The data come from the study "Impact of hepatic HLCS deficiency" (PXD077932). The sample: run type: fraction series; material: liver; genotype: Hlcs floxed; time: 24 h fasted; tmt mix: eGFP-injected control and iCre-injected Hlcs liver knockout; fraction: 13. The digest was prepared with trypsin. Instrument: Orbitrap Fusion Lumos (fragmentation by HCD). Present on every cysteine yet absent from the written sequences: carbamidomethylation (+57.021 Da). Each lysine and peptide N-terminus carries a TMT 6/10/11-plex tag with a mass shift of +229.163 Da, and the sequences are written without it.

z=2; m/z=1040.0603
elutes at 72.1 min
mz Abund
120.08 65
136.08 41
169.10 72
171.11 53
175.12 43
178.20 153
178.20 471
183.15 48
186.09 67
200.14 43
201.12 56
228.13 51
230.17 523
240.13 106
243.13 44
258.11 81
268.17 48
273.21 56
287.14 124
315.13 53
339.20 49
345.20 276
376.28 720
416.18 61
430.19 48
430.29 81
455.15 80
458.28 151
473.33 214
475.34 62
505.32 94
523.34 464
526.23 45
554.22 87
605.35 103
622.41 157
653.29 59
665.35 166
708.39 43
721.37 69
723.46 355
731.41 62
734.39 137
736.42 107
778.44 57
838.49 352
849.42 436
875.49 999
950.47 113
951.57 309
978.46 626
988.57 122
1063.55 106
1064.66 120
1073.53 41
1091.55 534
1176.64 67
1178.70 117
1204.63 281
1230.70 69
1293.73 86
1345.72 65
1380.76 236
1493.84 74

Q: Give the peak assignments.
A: 376.28 y1 +K | 505.32 y2 +E | 665.35 y3 +C | 778.44 y4 +L | 875.49 y5 +P | 988.57 y6 +I | 1230.70 y8 +EL | 1345.72 y9 +D | 345.20 b1 +D | 458.28 b2 +L | 605.35 b3 +F | 734.39 b4 +E | 849.42 b5 +D | 978.46 b6 +E | 1091.55 b7 +L | 1204.63 b8 +I | 1073.53 b7-H2O | 430.29 a2 | 950.47 a6 | 1063.55 a7 | 1176.64 a8 | 243.13 internal EL | 120.08 Imm-F | 230.17 whole tag

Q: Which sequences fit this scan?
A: {"DLFEDELIPLCEK": "high"}

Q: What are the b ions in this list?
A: b1, b2, b3, b4, b5, b6, b7 and b8.

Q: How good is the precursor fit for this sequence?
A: From the calculated m/z, 1040.0578, an error of +2.4 ppm follows.

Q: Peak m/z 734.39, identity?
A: Peak at m/z 734.39, assigned b4: the first 4 residues (DLFE), charge 1+.

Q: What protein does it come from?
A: APOBEC1 complementation factor (A1cf, Q5YD48), residues 66 to 78.